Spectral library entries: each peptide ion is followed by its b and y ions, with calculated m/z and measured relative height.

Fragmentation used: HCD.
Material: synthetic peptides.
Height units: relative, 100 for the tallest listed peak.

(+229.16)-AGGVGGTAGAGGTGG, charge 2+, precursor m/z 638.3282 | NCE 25
1) 133.061 6 (y2)
2) 234.108 34 (y3)
3) 291.130 9 (y4)
4) 301.207 4 (b1)
5) 348.151 22 (y5)
6) 415.250 4 (b3)
7) 419.188 12 (y6)
8) 476.210 27 (y7)
9) 514.319 27 (b4)
10) 547.247 9 (y8)
11) 571.340 13 (b5)
12) 628.362 18 (b6)
13) 729.409 41 (b7)
14) 800.446 77 (b8)
15) 857.468 46 (b9)
16) 928.505 100 (b10)
17) 985.526 52 (b11)
18) 1042.548 37 (b12)

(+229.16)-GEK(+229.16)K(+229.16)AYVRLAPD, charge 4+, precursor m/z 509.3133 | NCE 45
1) 231.098 100 (y2)
2) 287.192 4 (b1)
3) 302.135 6 (y3)
4) 377.588 6 (b4(3+))
5) 387.250 4 (b3(2+))
6) 401.267 17 (b5(3+))
7) 416.234 9 (b2)
8) 455.622 36 (b6(3+))
9) 488.645 33 (b7(3+))
10) 540.340 9 (y10(3+))
11) 540.678 10 (b8(3+))
12) 571.320 5 (y5)
13) 583.354 3 (y11(3+))
14) 631.377 4 (y9(2+))
15) 670.388 5 (y6)
16) 682.929 7 (b6(2+))
17) 732.463 12 (b7(2+))
18) 833.452 6 (y7)
19) 904.489 8 (y8)

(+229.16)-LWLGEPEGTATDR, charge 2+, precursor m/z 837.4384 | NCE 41
1) 175.119 84 (y1)
2) 290.146 7 (y2)
3) 343.254 100 (b1)
4) 391.194 5 (y3)
5) 462.231 7 (y4)
6) 529.334 51 (b2)
7) 563.278 3 (y5)
8) 620.300 36 (y6)
9) 642.418 21 (b3)
10) 699.439 23 (b4)
11) 749.342 2 (y7)
12) 828.482 37 (b5)
13) 846.395 52 (y8)
14) 975.438 3 (y9)
15) 1032.459 19 (y10)
16) 1054.577 3 (b7)
17) 1111.599 3 (b8)
18) 1145.543 13 (y11)
19) 1331.623 14 (y12)

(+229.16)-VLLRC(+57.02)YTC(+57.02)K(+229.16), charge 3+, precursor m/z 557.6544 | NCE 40
1) 268.657 7 (y2(2+))
2) 319.181 3 (y3(2+))
3) 329.239 73 (b1)
4) 356.258 27 (b4(2+))
5) 376.276 69 (y1)
6) 436.273 7 (b5(2+))
7) 442.323 100 (b2)
8) 517.805 3 (b6(2+))
9) 536.306 98 (y2)
10) 555.407 51 (b3)
11) 558.778 4 (y6(2+))
12) 568.328 6 (b7(2+))
13) 615.320 7 (y7(2+))
14) 637.354 84 (y3)
15) 648.344 7 (b8(2+))
16) 671.862 25 (y8(2+))
17) 800.417 33 (y4)
18) 960.448 37 (y5)
19) 1034.602 2 (b6)
20) 1116.549 2 (y6)
21) 1135.650 2 (b7)
22) 1295.680 6 (b8)